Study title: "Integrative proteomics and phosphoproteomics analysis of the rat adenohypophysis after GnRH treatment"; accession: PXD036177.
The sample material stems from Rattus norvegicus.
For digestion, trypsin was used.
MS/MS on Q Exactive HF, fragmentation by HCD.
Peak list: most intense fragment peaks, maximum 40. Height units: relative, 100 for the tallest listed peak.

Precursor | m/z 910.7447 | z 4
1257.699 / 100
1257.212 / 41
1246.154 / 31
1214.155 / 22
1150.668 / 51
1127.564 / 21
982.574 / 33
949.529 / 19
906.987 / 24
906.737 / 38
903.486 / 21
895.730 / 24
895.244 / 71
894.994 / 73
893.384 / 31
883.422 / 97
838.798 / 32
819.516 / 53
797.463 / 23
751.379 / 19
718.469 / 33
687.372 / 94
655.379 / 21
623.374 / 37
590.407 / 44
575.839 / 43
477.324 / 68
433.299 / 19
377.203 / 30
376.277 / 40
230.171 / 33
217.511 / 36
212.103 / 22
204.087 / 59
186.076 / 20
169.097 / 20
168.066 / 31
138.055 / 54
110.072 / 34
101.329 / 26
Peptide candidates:
  (tmt)-M(ox)PNVPNTQPAIMK(tmt)PTEEHPAYTQITK(tmt) [0.90]
Formula: C153[13C]12H266N37[15N]3O47S2
Precursor mass error: +2.4 ppm
Bonds covered: 10 of 25
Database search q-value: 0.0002
Organism: Rattus norvegicus
Precursor neutral mass: 3638.950 Da
Order not fixed by the main ion series: P2-V4, P5-Q8, P9-H18, P19-A20
Peak annotations:
m/z 110.072: immonium H
m/z 230.171: cleaved tag
m/z 376.277: y1
m/z 377.203: b1
m/z 477.324: y2
m/z 575.839: y8^2+
m/z 590.407: y3
m/z 623.374: b4-CH4SO
m/z 687.372: b4
m/z 718.469: y4
m/z 819.516: y5
m/z 982.574: y6
m/z 1127.564: b8
m/z 1150.668: y8
m/z 1257.212: y18^2+